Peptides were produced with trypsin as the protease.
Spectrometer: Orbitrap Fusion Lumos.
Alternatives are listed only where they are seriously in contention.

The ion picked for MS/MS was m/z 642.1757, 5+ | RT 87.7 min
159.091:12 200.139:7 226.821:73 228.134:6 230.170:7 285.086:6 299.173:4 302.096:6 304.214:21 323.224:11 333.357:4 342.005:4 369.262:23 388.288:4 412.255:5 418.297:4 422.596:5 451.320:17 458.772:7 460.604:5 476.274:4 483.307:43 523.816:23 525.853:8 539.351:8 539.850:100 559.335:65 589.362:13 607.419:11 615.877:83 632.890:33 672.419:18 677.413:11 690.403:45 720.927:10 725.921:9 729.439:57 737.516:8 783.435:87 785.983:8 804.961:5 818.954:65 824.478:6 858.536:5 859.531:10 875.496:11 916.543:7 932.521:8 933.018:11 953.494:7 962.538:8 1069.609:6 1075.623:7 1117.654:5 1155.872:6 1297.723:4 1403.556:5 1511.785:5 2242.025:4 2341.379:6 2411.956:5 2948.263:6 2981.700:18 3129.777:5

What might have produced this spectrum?
  (tmtpro)-K(tmtpro)PMLWDADALNLLAINPDK(tmtpro)R [firm, 99%]

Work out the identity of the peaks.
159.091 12 immonium W
200.139 7 internal LN-CO
226.821 73 unassigned
228.134 6 internal LN
230.170 7 unassigned
285.086 6 unassigned
299.173 4 internal ALN
302.096 6 internal DAD
304.214 21 y_2++
323.224 11 unassigned
333.357 4 unassigned
342.005 4 unassigned
369.262 23 b_1++
388.288 4 unassigned
412.255 5 internal ALNL
418.297 4 unassigned
422.596 5 unassigned
451.320 17 unassigned
458.772 7 unassigned
460.604 5 unassigned
476.274 4 unassigned
483.307 43 b_3++
523.816 23 y_6++
525.853 8 unassigned
539.351 8 unassigned
539.850 100 b_4++
559.335 65 y_7++
589.362 13 unassigned
607.419 11 y_2
615.877 83 y_8++
632.890 33 b_5++
672.419 18 y_9++
677.413 11 unassigned
690.403 45 b_6++
720.927 10 y_10-NH3++
725.921 9 b_7++
729.439 57 y_10++
737.516 8 b_1
783.435 87 b_8++
785.983 8 y_11++
804.961 5 unassigned
818.954 65 b_9++
824.478 6 unassigned
858.536 5 unassigned
859.531 10 unassigned
875.496 11 b_10++
916.543 7 unassigned
932.521 8 b_11++
933.018 11 b_11++ M+1
953.494 7 unassigned
962.538 8 unassigned
1069.609 6 unassigned
1075.623 7 unassigned
1117.654 5 y_7
1155.872 6 unassigned
1297.723 4 unassigned
1403.556 5 unassigned
1511.785 5 unassigned
2242.025 4 unassigned
2341.379 6 unassigned
2411.956 5 unassigned
2948.263 6 unassigned
2981.700 18 unassigned
3129.777 5 unassigned

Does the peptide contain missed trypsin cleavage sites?
1 missed, following K19.

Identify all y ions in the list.
y2, y6, y7, y8, y9, y10 and y11.

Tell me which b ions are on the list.
b1, b3, b4, b5, b6, b7, b8, b9, b10 and b11.